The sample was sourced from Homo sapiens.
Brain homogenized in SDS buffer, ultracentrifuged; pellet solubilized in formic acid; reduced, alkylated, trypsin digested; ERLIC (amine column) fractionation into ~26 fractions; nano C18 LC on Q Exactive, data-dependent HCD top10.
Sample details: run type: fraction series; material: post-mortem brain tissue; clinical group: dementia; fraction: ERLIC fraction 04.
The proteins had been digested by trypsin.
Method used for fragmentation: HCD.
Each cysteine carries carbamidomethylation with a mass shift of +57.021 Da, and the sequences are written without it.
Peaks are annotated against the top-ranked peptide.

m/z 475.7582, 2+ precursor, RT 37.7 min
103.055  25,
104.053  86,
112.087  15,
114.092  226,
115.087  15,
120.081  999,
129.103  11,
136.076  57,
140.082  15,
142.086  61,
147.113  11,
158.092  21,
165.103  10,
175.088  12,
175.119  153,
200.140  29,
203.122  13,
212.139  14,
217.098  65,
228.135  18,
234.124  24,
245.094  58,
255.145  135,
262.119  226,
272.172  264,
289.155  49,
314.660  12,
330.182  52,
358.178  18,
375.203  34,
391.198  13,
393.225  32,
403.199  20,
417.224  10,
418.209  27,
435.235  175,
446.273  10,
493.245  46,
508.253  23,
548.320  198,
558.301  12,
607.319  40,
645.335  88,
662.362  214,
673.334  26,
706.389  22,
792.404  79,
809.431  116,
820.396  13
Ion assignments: 112.087: imm(R-NH3); 114.092: a1; 120.081: imm(F); 136.076: imm(Y); 142.086: b1; 158.092: y1-NH3; 175.119: y1; 200.140: int(NL-CO); 228.135: int(NL); 234.124: int(FN-CO); 255.145: y2-NH3; 262.119: int(FN); 272.172: y2; 289.155: b2; 375.203: a3; 391.198: int(NLY); 403.199: b3; 417.224: y3-H2O; 418.209: y3-NH3; 435.235: y3; 548.320: y4; 645.335: y5-NH3; 662.362: y5; 792.404: y6-NH3; 809.431: y6
Peptide matches:
1. [+42.0106]-VFNLYPR [99%]
Mods: acetylation on the N-terminus
Molecular formula: C46H67N11O11
Error: -0.3 ppm
Intensity explained: 84%
Cleavages seen: 6 of 6
From protein: Dihydropyrimidinase-related protein 2 (DPYSL2, Q16555)
Location: 391-397